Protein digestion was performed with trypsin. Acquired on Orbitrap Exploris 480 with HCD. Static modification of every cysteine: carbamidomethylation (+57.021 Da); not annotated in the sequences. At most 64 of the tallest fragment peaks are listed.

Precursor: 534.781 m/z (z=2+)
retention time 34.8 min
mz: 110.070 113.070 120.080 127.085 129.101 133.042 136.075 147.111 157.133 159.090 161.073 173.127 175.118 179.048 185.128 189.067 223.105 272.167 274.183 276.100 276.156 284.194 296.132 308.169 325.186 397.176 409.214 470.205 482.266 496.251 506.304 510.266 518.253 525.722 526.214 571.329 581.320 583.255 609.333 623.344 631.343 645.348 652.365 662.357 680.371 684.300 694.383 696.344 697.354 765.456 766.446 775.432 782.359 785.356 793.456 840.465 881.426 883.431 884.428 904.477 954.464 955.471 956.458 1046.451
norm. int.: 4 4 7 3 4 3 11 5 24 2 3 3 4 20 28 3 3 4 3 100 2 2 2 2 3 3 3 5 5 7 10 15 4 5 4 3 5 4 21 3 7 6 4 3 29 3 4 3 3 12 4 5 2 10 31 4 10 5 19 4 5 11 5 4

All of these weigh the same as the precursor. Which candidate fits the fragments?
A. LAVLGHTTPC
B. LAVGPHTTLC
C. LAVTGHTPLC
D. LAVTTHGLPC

The answer is D.

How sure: 99%
Fragment ions:
imm(H)	110.070
imm(C(cam))	133.042
a2+	157.133
y1+	179.048
b2+	185.128
y2+	276.100
b3+	284.194
int THG	296.132
int HGL	308.169
y5+	583.255
b6+	623.344
b7-H2O+	662.357
b7+	680.371
y6+	684.300
a8+	765.456
b8-H2O+	775.432
y7+	785.356
b8+	793.456
y8+	884.428
y9+	955.471